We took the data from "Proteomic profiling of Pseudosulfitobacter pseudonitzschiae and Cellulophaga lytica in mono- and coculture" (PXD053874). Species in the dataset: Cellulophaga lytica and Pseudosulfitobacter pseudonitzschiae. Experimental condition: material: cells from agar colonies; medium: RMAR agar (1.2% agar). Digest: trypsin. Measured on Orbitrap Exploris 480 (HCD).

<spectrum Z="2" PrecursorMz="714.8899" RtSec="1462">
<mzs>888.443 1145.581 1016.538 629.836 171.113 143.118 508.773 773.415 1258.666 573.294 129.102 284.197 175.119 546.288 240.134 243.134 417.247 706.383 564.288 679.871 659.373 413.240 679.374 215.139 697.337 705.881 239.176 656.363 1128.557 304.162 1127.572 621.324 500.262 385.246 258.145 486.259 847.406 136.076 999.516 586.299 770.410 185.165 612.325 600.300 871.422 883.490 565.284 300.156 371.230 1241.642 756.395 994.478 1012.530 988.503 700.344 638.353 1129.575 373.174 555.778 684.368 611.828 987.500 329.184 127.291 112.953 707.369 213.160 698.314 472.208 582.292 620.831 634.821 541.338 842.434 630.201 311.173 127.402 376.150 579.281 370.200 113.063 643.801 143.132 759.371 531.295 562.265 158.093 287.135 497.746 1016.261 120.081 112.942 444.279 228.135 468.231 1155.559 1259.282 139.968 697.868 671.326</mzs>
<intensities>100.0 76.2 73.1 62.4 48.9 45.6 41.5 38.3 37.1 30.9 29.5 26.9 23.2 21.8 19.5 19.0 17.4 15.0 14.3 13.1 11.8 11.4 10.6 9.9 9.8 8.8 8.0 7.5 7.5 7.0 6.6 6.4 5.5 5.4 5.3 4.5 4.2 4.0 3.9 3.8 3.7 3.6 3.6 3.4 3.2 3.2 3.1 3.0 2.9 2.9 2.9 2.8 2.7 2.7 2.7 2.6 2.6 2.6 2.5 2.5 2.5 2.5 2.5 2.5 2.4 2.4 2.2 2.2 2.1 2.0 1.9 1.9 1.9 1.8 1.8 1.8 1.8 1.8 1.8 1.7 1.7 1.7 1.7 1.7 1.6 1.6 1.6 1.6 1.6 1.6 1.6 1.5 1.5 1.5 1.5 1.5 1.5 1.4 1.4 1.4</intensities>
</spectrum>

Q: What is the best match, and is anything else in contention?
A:
* AVIEKDNIELER [99%]

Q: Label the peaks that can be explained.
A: 143.12 -> a2+, 158.09 -> y1-NH3+, 171.11 -> b2+, 175.12 -> y1+, 185.17 -> int VI-CO, 213.16 -> int VI, 215.14 -> int IE-CO, 228.14 -> int NI, 240.13 -> int EK-H2O, 243.13 -> int IE, 258.15 -> int EK, 284.20 -> b3+, 287.14 -> y2-NH3+, 304.16 -> y2+, 371.23 -> int IEK, 373.17 -> int EKD, 385.25 -> a4+, 413.24 -> b4+, 417.25 -> y3+, 486.26 -> int IEKD, 500.26 -> y8-NH3++, 508.77 -> y8++, 541.34 -> b5+, 546.29 -> y4+, 564.29 -> y9-H2O++, 573.29 -> y9++, 620.83 -> y10-H2O++, 621.32 -> y10-NH3++, 629.84 -> y10++, 638.35 -> b6-H2O+, 656.36 -> b6+, 659.37 -> y5+, 679.37 -> y11++, 679.87 -> y11++ isotope, 705.88 -> precursor-H2O++, 706.38 -> precursor-H2O++ isotope, 756.40 -> y6-NH3+, 770.41 -> b7+, 773.42 -> y6+, 871.42 -> y7-NH3+, 883.49 -> b8+, 888.44 -> y7+, 999.52 -> y8-NH3+, 1012.53 -> b9+, 1016.54 -> y8+, 1127.57 -> y9-H2O+, 1128.56 -> y9-NH3+, 1145.58 -> y9+, 1241.64 -> y10-NH3+, 1258.67 -> y10+

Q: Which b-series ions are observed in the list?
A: b2, b3, b4, b5, b6, b7, b8 and b9.